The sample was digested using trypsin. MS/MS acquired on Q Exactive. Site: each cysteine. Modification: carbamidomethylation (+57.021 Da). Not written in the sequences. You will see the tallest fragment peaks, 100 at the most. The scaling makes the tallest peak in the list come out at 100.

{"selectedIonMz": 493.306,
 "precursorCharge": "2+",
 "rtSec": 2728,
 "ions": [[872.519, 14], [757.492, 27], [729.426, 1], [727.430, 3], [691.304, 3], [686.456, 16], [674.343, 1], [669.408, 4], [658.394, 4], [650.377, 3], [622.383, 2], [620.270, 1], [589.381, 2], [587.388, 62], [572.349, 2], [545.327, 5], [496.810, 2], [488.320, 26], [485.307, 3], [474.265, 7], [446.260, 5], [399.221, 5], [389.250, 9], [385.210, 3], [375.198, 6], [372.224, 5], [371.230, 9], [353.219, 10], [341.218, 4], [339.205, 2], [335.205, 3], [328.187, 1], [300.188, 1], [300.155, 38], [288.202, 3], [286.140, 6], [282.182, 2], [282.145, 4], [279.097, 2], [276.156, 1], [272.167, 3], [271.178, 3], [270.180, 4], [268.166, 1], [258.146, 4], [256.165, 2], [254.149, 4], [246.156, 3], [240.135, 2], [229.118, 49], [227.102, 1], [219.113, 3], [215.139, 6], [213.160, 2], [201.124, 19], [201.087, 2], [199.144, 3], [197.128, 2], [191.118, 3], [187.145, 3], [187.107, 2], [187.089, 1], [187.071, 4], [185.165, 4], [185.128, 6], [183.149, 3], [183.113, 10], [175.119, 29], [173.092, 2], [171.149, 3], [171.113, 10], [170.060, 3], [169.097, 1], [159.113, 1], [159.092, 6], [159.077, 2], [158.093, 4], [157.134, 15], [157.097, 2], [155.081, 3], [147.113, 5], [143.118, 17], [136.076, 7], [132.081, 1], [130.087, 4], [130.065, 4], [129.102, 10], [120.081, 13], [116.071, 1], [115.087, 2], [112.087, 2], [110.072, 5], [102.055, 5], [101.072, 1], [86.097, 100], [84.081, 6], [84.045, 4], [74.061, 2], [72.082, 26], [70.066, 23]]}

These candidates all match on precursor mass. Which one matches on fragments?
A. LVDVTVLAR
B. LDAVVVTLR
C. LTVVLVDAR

Pick B, LDAVVVTLR. Compare the matched b and y ions: 5 for A, 11 for B and 4 for C.

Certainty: 99%
Peak labels:
86.097	imm L/I
587.388	y5+
229.118	b2+
300.155	b3+
175.119	y1+
757.492	y7+
488.320	y4+
72.082	imm V
201.124	a2+
143.118	internal-AV-CO
686.456	y6+
872.519	y8+
171.113	internal-AV
389.250	y3+
371.230	a4+
286.140	internal-DAV
215.139	internal-TL
399.221	b4+
372.224	y3-NH3+
187.071	internal-DA
282.145	b3-H2O+
270.180	internal-AVV
158.093	y1-NH3+
187.145	internal-TL-CO
271.178	y2-NH3+
171.149	internal-VV-CO
288.202	y2+
199.144	internal-VV
385.210	internal-DAVV
159.077	internal-DA-CO
112.087	imm R-NH3
74.061	imm T
197.128	internal-TL-H2O